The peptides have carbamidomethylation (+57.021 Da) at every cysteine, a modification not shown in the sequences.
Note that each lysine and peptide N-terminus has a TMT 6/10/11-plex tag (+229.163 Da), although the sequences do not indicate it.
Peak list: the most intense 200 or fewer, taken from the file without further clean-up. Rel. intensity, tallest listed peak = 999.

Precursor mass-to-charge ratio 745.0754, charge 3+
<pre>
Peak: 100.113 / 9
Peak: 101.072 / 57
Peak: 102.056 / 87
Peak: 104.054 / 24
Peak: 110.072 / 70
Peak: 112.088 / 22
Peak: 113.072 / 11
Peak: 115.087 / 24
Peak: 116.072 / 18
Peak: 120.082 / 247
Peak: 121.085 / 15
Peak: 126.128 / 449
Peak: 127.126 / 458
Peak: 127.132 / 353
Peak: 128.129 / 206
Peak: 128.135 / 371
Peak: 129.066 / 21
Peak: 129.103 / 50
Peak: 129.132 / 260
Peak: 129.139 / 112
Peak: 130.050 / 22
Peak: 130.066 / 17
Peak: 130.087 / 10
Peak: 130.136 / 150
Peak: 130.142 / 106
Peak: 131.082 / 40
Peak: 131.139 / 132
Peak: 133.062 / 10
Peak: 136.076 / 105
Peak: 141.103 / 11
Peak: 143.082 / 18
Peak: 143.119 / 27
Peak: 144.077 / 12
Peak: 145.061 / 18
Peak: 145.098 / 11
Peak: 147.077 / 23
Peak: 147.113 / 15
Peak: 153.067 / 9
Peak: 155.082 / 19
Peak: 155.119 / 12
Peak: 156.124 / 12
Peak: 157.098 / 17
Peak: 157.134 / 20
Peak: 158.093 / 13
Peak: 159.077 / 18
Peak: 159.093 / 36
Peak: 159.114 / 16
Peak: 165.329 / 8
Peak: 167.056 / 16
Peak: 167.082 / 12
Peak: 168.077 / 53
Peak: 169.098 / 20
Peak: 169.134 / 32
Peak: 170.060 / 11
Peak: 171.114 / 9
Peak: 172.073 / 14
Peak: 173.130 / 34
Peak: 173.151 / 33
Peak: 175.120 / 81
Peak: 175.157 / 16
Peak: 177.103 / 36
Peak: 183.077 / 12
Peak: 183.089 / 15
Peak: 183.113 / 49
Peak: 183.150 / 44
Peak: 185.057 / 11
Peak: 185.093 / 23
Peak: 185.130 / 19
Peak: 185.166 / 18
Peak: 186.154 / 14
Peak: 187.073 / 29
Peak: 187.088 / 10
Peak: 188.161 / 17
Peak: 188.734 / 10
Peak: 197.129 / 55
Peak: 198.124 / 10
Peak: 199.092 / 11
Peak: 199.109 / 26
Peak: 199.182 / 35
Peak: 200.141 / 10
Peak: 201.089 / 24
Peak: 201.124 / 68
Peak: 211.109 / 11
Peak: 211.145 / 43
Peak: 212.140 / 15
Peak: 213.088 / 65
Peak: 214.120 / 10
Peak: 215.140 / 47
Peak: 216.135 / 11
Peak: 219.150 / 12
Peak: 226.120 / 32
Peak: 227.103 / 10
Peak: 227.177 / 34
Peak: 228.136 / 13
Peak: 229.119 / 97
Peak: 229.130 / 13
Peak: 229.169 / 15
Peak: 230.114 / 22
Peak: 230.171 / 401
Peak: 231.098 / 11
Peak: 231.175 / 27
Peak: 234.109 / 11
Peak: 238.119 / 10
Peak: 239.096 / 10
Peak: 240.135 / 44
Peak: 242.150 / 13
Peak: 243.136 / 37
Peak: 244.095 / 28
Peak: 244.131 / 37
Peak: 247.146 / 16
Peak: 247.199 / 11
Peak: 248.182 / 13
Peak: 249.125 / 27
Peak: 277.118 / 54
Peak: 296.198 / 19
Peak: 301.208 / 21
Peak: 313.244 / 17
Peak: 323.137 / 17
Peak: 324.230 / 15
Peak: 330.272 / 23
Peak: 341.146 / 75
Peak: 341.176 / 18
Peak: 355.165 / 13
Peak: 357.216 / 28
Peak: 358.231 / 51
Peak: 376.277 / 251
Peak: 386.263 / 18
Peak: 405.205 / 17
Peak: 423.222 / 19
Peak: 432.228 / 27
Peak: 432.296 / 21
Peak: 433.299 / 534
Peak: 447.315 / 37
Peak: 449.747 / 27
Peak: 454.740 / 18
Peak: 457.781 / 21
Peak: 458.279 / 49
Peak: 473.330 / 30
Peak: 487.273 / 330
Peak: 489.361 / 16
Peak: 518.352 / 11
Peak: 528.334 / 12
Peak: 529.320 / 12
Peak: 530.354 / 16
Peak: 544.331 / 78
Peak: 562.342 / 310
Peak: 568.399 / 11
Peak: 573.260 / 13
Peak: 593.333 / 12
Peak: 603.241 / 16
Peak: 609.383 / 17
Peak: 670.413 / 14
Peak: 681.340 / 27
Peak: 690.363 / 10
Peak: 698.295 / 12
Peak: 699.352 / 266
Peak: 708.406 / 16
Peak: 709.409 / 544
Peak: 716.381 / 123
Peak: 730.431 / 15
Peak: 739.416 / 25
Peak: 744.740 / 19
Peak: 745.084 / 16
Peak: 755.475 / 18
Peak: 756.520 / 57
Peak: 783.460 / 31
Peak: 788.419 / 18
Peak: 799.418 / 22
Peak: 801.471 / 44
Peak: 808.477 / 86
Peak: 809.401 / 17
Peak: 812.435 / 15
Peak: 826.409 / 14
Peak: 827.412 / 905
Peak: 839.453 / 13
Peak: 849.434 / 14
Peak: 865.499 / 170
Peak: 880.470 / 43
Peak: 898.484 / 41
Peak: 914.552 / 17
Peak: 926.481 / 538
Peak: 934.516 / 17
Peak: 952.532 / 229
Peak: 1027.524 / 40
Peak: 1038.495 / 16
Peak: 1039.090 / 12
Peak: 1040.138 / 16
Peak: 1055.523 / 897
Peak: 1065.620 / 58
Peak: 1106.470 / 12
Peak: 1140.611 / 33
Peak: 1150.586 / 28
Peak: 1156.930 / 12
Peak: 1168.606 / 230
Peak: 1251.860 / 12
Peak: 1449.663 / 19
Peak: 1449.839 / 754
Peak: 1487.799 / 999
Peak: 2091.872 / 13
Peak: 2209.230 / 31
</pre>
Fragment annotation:
y1 +K: 376.277
y2 +G: 433.299
y3 +E: 562.342
y4 +F: 709.409
y5 +V: 808.477
y6 +G: 865.499
y7 +S: 952.532
y8 +L: 1065.620
b1 +Q: 358.231
b2 +E: 487.273
b4 +PD: 699.352
b5 +Q: 827.412
b6 +V: 926.481
b7 +E: 1055.523
b8 +I: 1168.606
y3-H2O: 544.331
y7-H2O: 934.516
b4-H2O: 681.340
b5-H2O: 809.401
b7-NH3: 1038.495
a5: 799.418
a6: 898.484
a7: 1027.524
a8: 1140.611
internal GV-CO: 129.103
internal SG: 145.061
internal GV: 157.098
internal EG-CO: 159.077
internal LS-CO: 173.130
internal LS-H2O: 183.113
internal PD-CO: 185.093
internal EG: 187.073
internal EP-CO: 199.109
internal IL-CO: 199.182
internal QV-CO: 200.141
internal LS: 201.124
internal VE-H2O: 211.109
internal PD: 213.088
internal EI-CO: 215.140
internal VF-CO: 219.150
internal SGV-H2O: 226.120
internal EP: 227.103
internal IL: 227.177
internal QV: 228.136
internal VE: 229.119
internal EI: 243.136
internal DQ: 244.095
internal SGV: 244.131
internal VF: 247.146
internal FE-CO: 249.125
internal FE: 277.118
internal PDQ: 341.146
internal LSGV: 357.216
imm. Q: 101.072
imm. E: 102.056
imm. F: 120.082
tag ion: 230.171
reporter: 126.128
reporter: 127.126
reporter: 127.132
reporter: 128.129
reporter: 128.135
reporter: 129.132
reporter: 129.139
reporter: 130.136
reporter: 130.142
reporter: 131.139
imm. F M+1: 121.085
tag ion M+1: 231.175
Sequence: QEPDQVEILSGVFEGK
How sure: 99%
Formula: C94[13C]8H163N21[15N]2O32 | Calculated mass: 2232.2044 Da | Error: +0.0 ppm | Explained intensity: 69% | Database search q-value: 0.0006 | Protein: Chorismate synthase (aroC, Q0KC14) | Protein's organism: Cupriavidus necator | Neutral mass: 2232.204 Da

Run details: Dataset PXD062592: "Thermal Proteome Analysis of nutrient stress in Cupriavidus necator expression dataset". Sample source (organism): Cupriavidus necator H16. The sample: strain: H16; material: cells. Digestion protease: trypsin. Note that the instrument was Q Exactive. Fragment m/z values are singly charged equivalents where a charge could be assigned, and as recorded otherwise.